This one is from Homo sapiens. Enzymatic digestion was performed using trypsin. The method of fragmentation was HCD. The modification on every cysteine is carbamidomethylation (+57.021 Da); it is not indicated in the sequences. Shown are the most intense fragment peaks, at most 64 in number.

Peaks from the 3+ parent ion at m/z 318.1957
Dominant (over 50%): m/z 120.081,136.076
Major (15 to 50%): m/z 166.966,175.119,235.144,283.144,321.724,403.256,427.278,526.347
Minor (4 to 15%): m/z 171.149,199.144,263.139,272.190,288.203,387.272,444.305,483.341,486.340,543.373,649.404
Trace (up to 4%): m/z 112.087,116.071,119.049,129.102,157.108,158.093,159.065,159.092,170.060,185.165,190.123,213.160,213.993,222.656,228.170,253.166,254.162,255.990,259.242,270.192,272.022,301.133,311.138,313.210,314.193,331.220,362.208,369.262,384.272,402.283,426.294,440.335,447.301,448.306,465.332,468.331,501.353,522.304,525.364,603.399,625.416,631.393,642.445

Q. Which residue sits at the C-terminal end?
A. Arginine (R)

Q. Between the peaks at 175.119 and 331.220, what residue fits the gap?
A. The spacing comes out at 156.101. That corresponds to arginine (R), residue mass 156.101.

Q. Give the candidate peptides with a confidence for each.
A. FYVVIRR (confidence 99%)

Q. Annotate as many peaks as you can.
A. imm(F) at 120.081 | imm(Y) at 136.076 | y1 at 175.119 | y5++ at 321.724 | int(YV-CO) at 235.144 | y6++ at 403.256 | y4-NH3 at 526.347 | a2 at 283.144 | y3-NH3 at 427.278 | int(VV-CO) at 171.149 | y4 at 543.373 | int(YV) at 263.139 | y3 at 444.305 | y4++ at 272.190 | int(VV) at 199.144 | imm(R-NH3) at 112.087 | y5-NH3 at 625.416 | int(VIR) at 369.262 | int(VVIR) at 468.331 | int(YVV) at 362.208 | y2-NH3 at 314.193 | y2 at 331.220 | y1-H2O at 157.108 | int(IR) at 270.192 | y5 at 642.445 | int(VI-CO) at 185.165 | y1-NH3 at 158.093 | y5-NH3++ at 313.210 | y4-H2O at 525.364 | y3-H2O at 426.294 | b2 at 311.138 | int(VI) at 213.160 | y3++ at 222.656

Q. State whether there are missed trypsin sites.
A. The chain stayed uncut after R6, which makes 1.

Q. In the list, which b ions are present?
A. b2.